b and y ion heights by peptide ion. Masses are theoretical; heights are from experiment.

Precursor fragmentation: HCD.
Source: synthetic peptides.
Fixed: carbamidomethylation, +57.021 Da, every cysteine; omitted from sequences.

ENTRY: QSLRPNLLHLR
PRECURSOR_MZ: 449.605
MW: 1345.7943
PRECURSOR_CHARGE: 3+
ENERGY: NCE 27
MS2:
mz = 425.262 | abundance = 999 | annotation = y(3)
mz = 609.875 | abundance = 620 | annotation = y(10)^2+
mz = 566.359 | abundance = 414 | annotation = y(9)^2+
mz = 538.346 | abundance = 334 | annotation = y(4)
mz = 213.135 | abundance = 191 | annotation = y(3)^2+
mz = 288.203 | abundance = 161 | annotation = y(2)
mz = 175.119 | abundance = 158 | annotation = y(1)
mz = 431.767 | abundance = 135 | annotation = y(7)^2+
mz = 509.817 | abundance = 105 | annotation = y(8)^2+
mz = 269.677 | abundance = 91 | annotation = y(4)^2+
mz = 862.526 | abundance = 57 | annotation = y(7)
mz = 809.463 | abundance = 49 | annotation = b(7)
mz = 651.430 | abundance = 48 | annotation = y(5)
mz = 696.379 | abundance = 30 | annotation = b(6)
mz = 326.219 | abundance = 26 | annotation = y(5)^2+
mz = 216.098 | abundance = 25 | annotation = b(2)
mz = 405.235 | abundance = 24 | annotation = b(7)^2+
mz = 582.336 | abundance = 19 | annotation = b(5)
mz = 348.693 | abundance = 16 | annotation = b(6)^2+
mz = 922.547 | abundance = 13 | annotation = b(8)
mz = 586.849 | abundance = 11 | annotation = b(10)^2+
mz = 243.145 | abundance = 7 | annotation = b(4)^2+
mz = 530.307 | abundance = 7 | annotation = b(9)^2+
//

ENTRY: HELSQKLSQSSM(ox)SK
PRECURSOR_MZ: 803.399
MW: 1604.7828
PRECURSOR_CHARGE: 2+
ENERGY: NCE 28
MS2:
mz = 267.109 | abundance = 999 | annotation = b(2)
mz = 1339.689 | abundance = 567 | annotation = y(12)
mz = 734.869 | abundance = 550 | annotation = y(13)^2+
mz = 770.335 | abundance = 528 | annotation = y(7)
mz = 380.193 | abundance = 441 | annotation = b(3)
mz = 883.419 | abundance = 429 | annotation = y(8)
mz = 1226.604 | abundance = 372 | annotation = y(11)
mz = 1011.514 | abundance = 191 | annotation = y(9)
mz = 836.462 | abundance = 188 | annotation = b(7)
mz = 723.378 | abundance = 179 | annotation = b(6)
mz = 670.348 | abundance = 168 | annotation = y(12)^2+
mz = 595.283 | abundance = 161 | annotation = b(5)
mz = 555.244 | abundance = 154 | annotation = y(5)
mz = 234.145 | abundance = 140 | annotation = y(2)
mz = 467.225 | abundance = 121 | annotation = b(4)
mz = 686.830 | abundance = 119 | annotation = b(12)^2+
//

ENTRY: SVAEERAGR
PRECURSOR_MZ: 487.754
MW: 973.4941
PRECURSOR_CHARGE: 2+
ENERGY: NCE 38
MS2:
mz = 175.119 | abundance = 999 | annotation = y(1)
mz = 187.108 | abundance = 830 | annotation = b(2)
mz = 294.664 | abundance = 601 | annotation = y(5)^2+
mz = 230.143 | abundance = 411 | annotation = y(4)^2+
mz = 303.178 | abundance = 400 | annotation = y(3)
mz = 788.401 | abundance = 384 | annotation = y(7)
mz = 394.704 | abundance = 247 | annotation = y(7)^2+
mz = 444.238 | abundance = 181 | annotation = y(8)^2+
mz = 258.145 | abundance = 178 | annotation = b(3)
mz = 232.140 | abundance = 120 | annotation = y(2)
mz = 588.321 | abundance = 115 | annotation = y(5)
//

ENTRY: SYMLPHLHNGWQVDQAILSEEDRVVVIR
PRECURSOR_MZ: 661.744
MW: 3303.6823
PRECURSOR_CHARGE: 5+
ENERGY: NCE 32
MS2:
mz = 657.872 | abundance = 999 | annotation = y(11)^2+
mz = 601.330 | abundance = 598 | annotation = y(10)^2+
mz = 714.414 | abundance = 430 | annotation = y(12)^2+
mz = 749.933 | abundance = 270 | annotation = y(13)^2+
mz = 251.103 | abundance = 196 | annotation = b(2)
mz = 382.143 | abundance = 174 | annotation = b(3)
mz = 732.846 | abundance = 171 | annotation = b(12)^2+
mz = 903.923 | abundance = 164 | annotation = b(15)^2+
mz = 871.476 | abundance = 145 | annotation = y(15)^2+
mz = 839.893 | abundance = 128 | annotation = b(14)^2+
mz = 175.119 | abundance = 125 | annotation = y(1)
mz = 939.441 | abundance = 108 | annotation = b(16)^2+
mz = 813.962 | abundance = 105 | annotation = y(14)^2+
mz = 940.457 | abundance = 98 | annotation = b(24)^3+
mz = 557.814 | abundance = 84 | annotation = y(9)^2+
mz = 782.380 | abundance = 80 | annotation = b(13)^2+
mz = 371.258 | abundance = 79 | annotation = y(6)^2+
mz = 428.772 | abundance = 62 | annotation = y(7)^2+
mz = 668.816 | abundance = 55 | annotation = b(11)^2+
mz = 842.423 | abundance = 48 | annotation = b(7)
mz = 493.293 | abundance = 47 | annotation = y(8)^2+
mz = 921.010 | abundance = 39 | annotation = y(16)^2+
mz = 495.227 | abundance = 36 | annotation = b(4)
mz = 979.482 | abundance = 27 | annotation = b(8)
mz = 387.271 | abundance = 22 | annotation = y(3)
mz = 575.777 | abundance = 19 | annotation = b(10)^2+
mz = 288.203 | abundance = 15 | annotation = y(2)
mz = 585.408 | abundance = 15 | annotation = y(5)
mz = 486.340 | abundance = 15 | annotation = y(4)
mz = 937.495 | abundance = 14 | annotation = y(24)^3+
mz = 560.265 | abundance = 14 | annotation = b(14)^3+
mz = 421.715 | abundance = 13 | annotation = b(7)^2+
mz = 602.951 | abundance = 13 | annotation = b(15)^3+
mz = 488.900 | abundance = 10 | annotation = b(12)^3+
//

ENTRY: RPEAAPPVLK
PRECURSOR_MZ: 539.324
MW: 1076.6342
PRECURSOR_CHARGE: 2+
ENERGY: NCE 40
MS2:
mz = 525.278 | abundance = 999 | annotation = b(5)
mz = 147.113 | abundance = 777 | annotation = y(1)
mz = 311.669 | abundance = 764 | annotation = b(6)^2+
mz = 818.452 | abundance = 454 | annotation = b(8)
mz = 260.197 | abundance = 355 | annotation = y(2)
mz = 360.195 | abundance = 116 | annotation = b(7)^2+
mz = 622.331 | abundance = 109 | annotation = b(6)
mz = 931.536 | abundance = 98 | annotation = b(9)
mz = 263.143 | abundance = 80 | annotation = b(5)^2+
mz = 454.241 | abundance = 76 | annotation = b(4)
mz = 553.371 | abundance = 72 | annotation = y(5)
mz = 254.161 | abundance = 66 | annotation = b(2)
//

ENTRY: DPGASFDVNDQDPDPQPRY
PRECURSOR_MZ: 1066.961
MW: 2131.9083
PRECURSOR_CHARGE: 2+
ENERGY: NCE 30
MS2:
mz = 660.346 | abundance = 999 | annotation = y(5)
mz = 872.426 | abundance = 470 | annotation = y(7)
mz = 435.235 | abundance = 256 | annotation = y(3)
mz = 270.108 | abundance = 213 | annotation = b(3)
mz = 1344.582 | abundance = 179 | annotation = y(11)
mz = 341.146 | abundance = 178 | annotation = b(4)
mz = 789.341 | abundance = 169 | annotation = b(8)
mz = 690.273 | abundance = 125 | annotation = b(7)
mz = 428.178 | abundance = 124 | annotation = b(5)
mz = 575.246 | abundance = 111 | annotation = b(6)
mz = 1558.677 | abundance = 96 | annotation = y(13)
mz = 987.453 | abundance = 85 | annotation = y(8)
mz = 1115.512 | abundance = 83 | annotation = y(9)
mz = 1230.539 | abundance = 80 | annotation = y(10)
mz = 1443.650 | abundance = 78 | annotation = y(12)
mz = 213.087 | abundance = 73 | annotation = b(2)
mz = 1792.777 | abundance = 69 | annotation = y(15)
mz = 1261.497 | abundance = 62 | annotation = b(12)
mz = 1705.745 | abundance = 57 | annotation = y(14)
mz = 903.384 | abundance = 48 | annotation = b(9)
mz = 1146.470 | abundance = 46 | annotation = b(11)
mz = 1009.448 | abundance = 37 | annotation = y(18)^2+
mz = 1018.411 | abundance = 31 | annotation = b(10)
mz = 1473.576 | abundance = 22 | annotation = b(14)
mz = 775.373 | abundance = 19 | annotation = y(6)
mz = 563.294 | abundance = 17 | annotation = y(4)
mz = 1358.550 | abundance = 14 | annotation = b(13)
mz = 338.182 | abundance = 12 | annotation = y(2)
mz = 1920.836 | abundance = 11 | annotation = y(17)
mz = 976.424 | abundance = 8 | annotation = b(18)^2+
mz = 1698.688 | abundance = 8 | annotation = b(16)
mz = 960.922 | abundance = 7 | annotation = y(17)^2+
mz = 932.411 | abundance = 6 | annotation = y(16)^2+
//

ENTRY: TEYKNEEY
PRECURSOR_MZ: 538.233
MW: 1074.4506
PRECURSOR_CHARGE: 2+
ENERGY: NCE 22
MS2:
mz = 845.368 | abundance = 999 | annotation = y(6)
mz = 231.098 | abundance = 679 | annotation = b(2)
mz = 182.081 | abundance = 484 | annotation = y(1)
mz = 894.384 | abundance = 470 | annotation = b(7)
mz = 447.696 | abundance = 222 | annotation = b(7)^2+
mz = 682.304 | abundance = 117 | annotation = y(5)
mz = 765.341 | abundance = 103 | annotation = b(6)
mz = 974.410 | abundance = 59 | annotation = y(7)
mz = 394.161 | abundance = 44 | annotation = b(3)
mz = 636.299 | abundance = 43 | annotation = b(5)
mz = 311.124 | abundance = 32 | annotation = y(2)
mz = 383.174 | abundance = 23 | annotation = b(6)^2+
mz = 423.187 | abundance = 22 | annotation = y(6)^2+
mz = 554.209 | abundance = 16 | annotation = y(4)
mz = 522.256 | abundance = 14 | annotation = b(4)
mz = 487.709 | abundance = 9 | annotation = y(7)^2+
//

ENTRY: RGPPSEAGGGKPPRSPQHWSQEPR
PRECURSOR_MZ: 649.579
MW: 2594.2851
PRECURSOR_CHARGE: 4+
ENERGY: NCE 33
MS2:
mz = 801.400 | abundance = 999 | annotation = y(13)^2+
mz = 802.384 | abundance = 541 | annotation = y(6)
mz = 272.172 | abundance = 427 | annotation = y(2)
mz = 866.411 | abundance = 245 | annotation = b(10)
mz = 624.310 | abundance = 232 | annotation = b(6)
mz = 775.381 | abundance = 213 | annotation = b(22)^3+
mz = 616.305 | abundance = 209 | annotation = y(5)
mz = 658.001 | abundance = 116 | annotation = y(18)^3+
mz = 809.390 | abundance = 116 | annotation = b(9)
mz = 828.932 | abundance = 115 | annotation = b(17)^2+
mz = 598.643 | abundance = 115 | annotation = b(18)^3+
mz = 534.603 | abundance = 109 | annotation = y(13)^3+
mz = 695.347 | abundance = 108 | annotation = b(7)
mz = 950.980 | abundance = 106 | annotation = y(17)^2+
mz = 897.461 | abundance = 104 | annotation = b(18)^2+
mz = 752.874 | abundance = 102 | annotation = y(12)^2+
mz = 660.670 | abundance = 92 | annotation = b(19)^3+
mz = 634.322 | abundance = 79 | annotation = y(17)^3+
mz = 752.369 | abundance = 78 | annotation = b(8)
mz = 470.225 | abundance = 67 | annotation = y(7)^2+
mz = 495.267 | abundance = 62 | annotation = b(5)
mz = 615.315 | abundance = 56 | annotation = y(16)^3+
mz = 994.506 | abundance = 54 | annotation = b(11)
mz = 596.308 | abundance = 53 | annotation = y(15)^3+
mz = 689.680 | abundance = 46 | annotation = b(20)^3+
mz = 552.957 | abundance = 45 | annotation = b(17)^3+
mz = 922.469 | abundance = 42 | annotation = y(16)^2+
mz = 893.958 | abundance = 41 | annotation = y(15)^2+
mz = 986.498 | abundance = 41 | annotation = y(18)^2+
mz = 175.119 | abundance = 36 | annotation = y(1)
mz = 529.273 | abundance = 35 | annotation = y(4)
mz = 794.728 | abundance = 28 | annotation = y(22)^3+
mz = 704.347 | abundance = 28 | annotation = y(11)^2+
mz = 939.443 | abundance = 27 | annotation = y(7)
mz = 865.448 | abundance = 26 | annotation = y(14)^2+
mz = 311.183 | abundance = 26 | annotation = b(3)
mz = 732.367 | abundance = 26 | annotation = b(21)^3+
mz = 546.283 | abundance = 26 | annotation = b(12)^2+
mz = 813.735 | abundance = 26 | annotation = y(23)^3+
mz = 214.130 | abundance = 23 | annotation = b(2)
mz = 348.177 | abundance = 22 | annotation = b(7)^2+
mz = 626.297 | abundance = 22 | annotation = y(10)^2+
mz = 497.757 | abundance = 20 | annotation = b(11)^2+
mz = 401.696 | abundance = 16 | annotation = y(6)^2+
mz = 1094.536 | abundance = 15 | annotation = y(20)^2+
mz = 401.214 | abundance = 14 | annotation = y(3)
mz = 376.688 | abundance = 13 | annotation = b(8)^2+
mz = 312.659 | abundance = 13 | annotation = b(6)^2+
mz = 577.301 | abundance = 12 | annotation = y(14)^3+
mz = 672.860 | abundance = 11 | annotation = b(14)^2+
//

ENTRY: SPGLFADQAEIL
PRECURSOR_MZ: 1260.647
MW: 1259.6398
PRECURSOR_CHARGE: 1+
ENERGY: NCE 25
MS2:
mz = 1129.552 | abundance = 999 | annotation = b(11)
mz = 1016.468 | abundance = 775 | annotation = b(10)
mz = 887.426 | abundance = 407 | annotation = b(9)
mz = 688.330 | abundance = 249 | annotation = b(7)
mz = 816.389 | abundance = 248 | annotation = b(8)
mz = 573.303 | abundance = 139 | annotation = b(6)
mz = 502.266 | abundance = 86 | annotation = b(5)
mz = 1076.562 | abundance = 62 | annotation = y(10)
mz = 906.457 | abundance = 60 | annotation = y(8)
mz = 1173.615 | abundance = 51 | annotation = y(11)
mz = 355.198 | abundance = 41 | annotation = b(4)
mz = 759.388 | abundance = 32 | annotation = y(7)
//

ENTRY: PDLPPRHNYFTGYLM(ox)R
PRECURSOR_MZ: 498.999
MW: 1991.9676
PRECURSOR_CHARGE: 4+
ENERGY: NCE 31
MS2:
mz = 464.243 | abundance = 999 | annotation = b(8)^2+
mz = 545.775 | abundance = 865 | annotation = b(9)^2+
mz = 655.323 | abundance = 734 | annotation = y(5)
mz = 435.238 | abundance = 567 | annotation = y(3)
mz = 213.087 | abundance = 516 | annotation = b(2)
mz = 756.371 | abundance = 471 | annotation = y(6)
mz = 175.119 | abundance = 285 | annotation = y(1)
mz = 598.302 | abundance = 271 | annotation = y(4)
mz = 326.171 | abundance = 242 | annotation = b(3)
mz = 322.154 | abundance = 201 | annotation = y(2)
mz = 364.186 | abundance = 195 | annotation = b(9)^3+
mz = 619.309 | abundance = 179 | annotation = b(10)^2+
mz = 407.222 | abundance = 167 | annotation = b(7)^2+
mz = 309.831 | abundance = 121 | annotation = b(8)^3+
mz = 813.437 | abundance = 92 | annotation = b(7)
mz = 927.480 | abundance = 68 | annotation = b(8)
mz = 903.439 | abundance = 62 | annotation = y(7)
mz = 413.209 | abundance = 57 | annotation = b(10)^3+
mz = 378.689 | abundance = 56 | annotation = y(6)^2+
mz = 465.898 | abundance = 56 | annotation = b(12)^3+
mz = 218.123 | abundance = 56 | annotation = y(3)^2+
mz = 299.655 | abundance = 51 | annotation = y(4)^2+
mz = 423.224 | abundance = 51 | annotation = b(4)
mz = 328.165 | abundance = 40 | annotation = y(5)^2+
//

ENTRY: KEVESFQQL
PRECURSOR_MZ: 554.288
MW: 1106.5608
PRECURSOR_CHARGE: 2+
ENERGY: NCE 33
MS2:
mz = 720.356 | abundance = 999 | annotation = b(6)
mz = 573.288 | abundance = 966 | annotation = b(5)
mz = 848.415 | abundance = 587 | annotation = b(7)
mz = 132.102 | abundance = 462 | annotation = y(1)
mz = 486.256 | abundance = 352 | annotation = b(4)
mz = 357.213 | abundance = 343 | annotation = b(3)
mz = 260.160 | abundance = 324 | annotation = y(2)
mz = 258.145 | abundance = 173 | annotation = b(2)
mz = 976.473 | abundance = 155 | annotation = b(8)
mz = 424.711 | abundance = 72 | annotation = b(7)^2+
mz = 488.740 | abundance = 58 | annotation = b(8)^2+
mz = 360.682 | abundance = 47 | annotation = b(6)^2+
mz = 287.148 | abundance = 23 | annotation = b(5)^2+
mz = 388.219 | abundance = 17 | annotation = y(3)
//

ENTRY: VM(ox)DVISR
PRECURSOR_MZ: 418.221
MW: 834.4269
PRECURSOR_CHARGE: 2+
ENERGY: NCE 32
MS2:
mz = 589.330 | abundance = 999 | annotation = y(5)
mz = 474.303 | abundance = 375 | annotation = y(4)
mz = 375.235 | abundance = 288 | annotation = y(3)
mz = 736.366 | abundance = 266 | annotation = y(6)
mz = 262.151 | abundance = 143 | annotation = y(2)
mz = 362.138 | abundance = 114 | annotation = b(3)
mz = 175.119 | abundance = 112 | annotation = y(1)
mz = 247.111 | abundance = 109 | annotation = b(2)
mz = 368.687 | abundance = 53 | annotation = y(6)^2+
mz = 461.206 | abundance = 7 | annotation = b(4)
mz = 237.655 | abundance = 4 | annotation = y(4)^2+
//

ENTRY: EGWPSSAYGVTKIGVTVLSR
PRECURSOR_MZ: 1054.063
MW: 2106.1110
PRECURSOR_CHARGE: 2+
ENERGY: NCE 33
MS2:
mz = 867.991 | abundance = 999 | annotation = y(17)^2+
mz = 1229.758 | abundance = 456 | annotation = y(12)
mz = 1073.668 | abundance = 434 | annotation = y(10)
mz = 731.441 | abundance = 390 | annotation = y(7)
mz = 1392.821 | abundance = 343 | annotation = y(13)
mz = 844.525 | abundance = 224 | annotation = y(8)
mz = 972.620 | abundance = 144 | annotation = y(9)
mz = 1463.858 | abundance = 117 | annotation = y(14)
mz = 732.433 | abundance = 107 | annotation = y(14)^2+
mz = 575.351 | abundance = 103 | annotation = y(5)
mz = 1734.975 | abundance = 102 | annotation = y(17)
mz = 961.031 | abundance = 101 | annotation = y(18)^2+
mz = 175.119 | abundance = 98 | annotation = y(1)
mz = 696.914 | abundance = 84 | annotation = y(13)^2+
mz = 775.949 | abundance = 83 | annotation = y(15)^2+
mz = 1637.922 | abundance = 80 | annotation = y(16)
mz = 373.151 | abundance = 45 | annotation = b(3)
mz = 375.235 | abundance = 37 | annotation = y(3)
mz = 989.541 | abundance = 35 | annotation = y(19)^2+
//

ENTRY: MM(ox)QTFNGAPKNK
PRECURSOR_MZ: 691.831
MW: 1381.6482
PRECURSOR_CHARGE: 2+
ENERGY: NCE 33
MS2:
mz = 486.303 | abundance = 999 | annotation = y(4)
mz = 279.083 | abundance = 420 | annotation = b(2)
mz = 1104.580 | abundance = 401 | annotation = y(10)
mz = 976.521 | abundance = 371 | annotation = y(9)
mz = 875.473 | abundance = 322 | annotation = y(8)
mz = 261.156 | abundance = 257 | annotation = y(2)
mz = 728.405 | abundance = 252 | annotation = y(7)
mz = 614.362 | abundance = 233 | annotation = y(6)
mz = 407.142 | abundance = 166 | annotation = b(3)
mz = 626.311 | abundance = 164 | annotation = y(11)^2+
mz = 147.113 | abundance = 145 | annotation = y(1)
mz = 508.189 | abundance = 95 | annotation = b(4)
mz = 557.341 | abundance = 88 | annotation = y(5)
mz = 389.251 | abundance = 81 | annotation = y(3)
//